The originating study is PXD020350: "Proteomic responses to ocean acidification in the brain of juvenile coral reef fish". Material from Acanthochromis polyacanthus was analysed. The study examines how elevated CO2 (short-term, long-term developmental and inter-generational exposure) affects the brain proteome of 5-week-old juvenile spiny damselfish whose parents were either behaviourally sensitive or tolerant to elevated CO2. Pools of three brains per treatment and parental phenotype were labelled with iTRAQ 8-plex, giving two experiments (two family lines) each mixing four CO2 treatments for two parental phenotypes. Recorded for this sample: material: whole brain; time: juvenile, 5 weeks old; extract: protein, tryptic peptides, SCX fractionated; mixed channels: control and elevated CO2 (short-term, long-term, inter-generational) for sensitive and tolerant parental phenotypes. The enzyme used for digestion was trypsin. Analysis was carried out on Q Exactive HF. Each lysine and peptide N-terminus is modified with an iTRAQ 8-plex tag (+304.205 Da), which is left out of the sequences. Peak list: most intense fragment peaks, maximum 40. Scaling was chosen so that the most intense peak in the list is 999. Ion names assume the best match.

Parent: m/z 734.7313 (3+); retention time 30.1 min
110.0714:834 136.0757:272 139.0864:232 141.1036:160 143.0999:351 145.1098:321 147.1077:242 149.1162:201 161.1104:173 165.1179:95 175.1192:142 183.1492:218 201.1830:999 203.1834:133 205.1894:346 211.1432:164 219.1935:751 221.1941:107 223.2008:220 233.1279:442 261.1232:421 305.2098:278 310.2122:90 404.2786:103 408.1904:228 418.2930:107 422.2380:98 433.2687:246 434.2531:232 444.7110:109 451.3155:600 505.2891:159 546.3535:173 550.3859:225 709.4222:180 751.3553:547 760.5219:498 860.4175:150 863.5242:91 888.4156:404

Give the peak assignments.
y1 (451.3155); y2 (550.3859); y4 (760.5219); b1 (434.2531); b2 (505.2891); b4 (751.3553); b5 (888.4156); b5^2+ (444.7110); a5 (860.4175); int PIV (310.2122); int PYF (408.1904); immonium H (110.0714); immonium Y (136.0757); cleaved tag (305.2098)

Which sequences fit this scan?
EAMDHPYFFPIVK, 99%

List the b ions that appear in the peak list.
b1, b2, b4 and b5.